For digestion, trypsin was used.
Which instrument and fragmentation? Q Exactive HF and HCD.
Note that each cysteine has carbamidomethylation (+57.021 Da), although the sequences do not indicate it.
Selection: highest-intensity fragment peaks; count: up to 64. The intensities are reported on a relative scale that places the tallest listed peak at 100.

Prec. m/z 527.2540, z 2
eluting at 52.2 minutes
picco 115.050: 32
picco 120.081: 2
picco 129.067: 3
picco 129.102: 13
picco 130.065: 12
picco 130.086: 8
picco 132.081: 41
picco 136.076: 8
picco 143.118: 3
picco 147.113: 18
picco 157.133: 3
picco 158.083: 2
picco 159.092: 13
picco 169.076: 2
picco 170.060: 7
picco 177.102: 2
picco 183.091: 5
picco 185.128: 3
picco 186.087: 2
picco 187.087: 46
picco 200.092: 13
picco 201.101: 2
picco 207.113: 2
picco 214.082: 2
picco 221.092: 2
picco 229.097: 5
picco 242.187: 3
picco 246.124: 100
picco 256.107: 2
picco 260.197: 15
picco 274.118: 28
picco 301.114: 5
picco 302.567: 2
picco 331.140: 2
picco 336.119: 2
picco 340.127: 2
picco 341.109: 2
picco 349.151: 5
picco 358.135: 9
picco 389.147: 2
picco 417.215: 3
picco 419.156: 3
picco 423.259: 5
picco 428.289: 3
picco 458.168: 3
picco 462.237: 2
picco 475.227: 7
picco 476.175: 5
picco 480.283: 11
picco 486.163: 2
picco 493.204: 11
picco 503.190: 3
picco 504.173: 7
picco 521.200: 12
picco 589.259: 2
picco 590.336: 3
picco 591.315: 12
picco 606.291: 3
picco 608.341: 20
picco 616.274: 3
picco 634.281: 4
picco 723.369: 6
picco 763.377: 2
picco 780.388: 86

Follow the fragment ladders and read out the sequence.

Precursor (2+) at m/z 527.2540: neutral mass 1052.493 Da.

y series, C-terminal end first, starting from the mass of water plus a proton (19.018):
y1 147.113: +128.095 = K
y2 260.197: +113.084 = L/I
y3 423.259: +163.062 = Y
y4 480.283: +57.024 = G
y5 608.341: +128.058 = Q
y6 723.369: +115.028 = D
y7 780.388: +57.019 = G
Mass difference, last y ion to MH+: 273.11 = possibly C(+57.02) + L/I, or S + W

From a start of one proton (1.007), the b ions read from the N-terminal end:
b2 274.118: +273.111 = possibly C(+57.02) + L/I, or S + W
b3 331.140: +57.022 = G

Result: {273.111}GDQGYLK, incomplete where a mass is shown. Leu and Ile weigh the same, so both are written L.

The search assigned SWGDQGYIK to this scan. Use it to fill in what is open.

273.111 Da is SW, whose residues add up to 273.111.
The whole peptide comes to 1052.493 Da, against 1052.493 measured.

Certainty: firm, 99%
Fragment annotation:
147.11  y1 +K
260.20  y2 +I
423.26  y3 +Y
480.28  y4 +G
608.34  y5 +Q
723.37  y6 +D
780.39  y7 +G
274.12  b2 +SW
331.14  b3 +G
129.10  y1-H2O
130.09  y1-NH3
242.19  y2-H2O
591.32  y5-NH3
475.23  y8-NH3++
256.11  b2-H2O
246.12  a2
186.09  internal QG
221.09  internal GY
301.11  internal GDQ
349.15  internal QGY
358.14  internal GDQG
462.24  internal QGYI
136.08  imm Y
159.09  imm W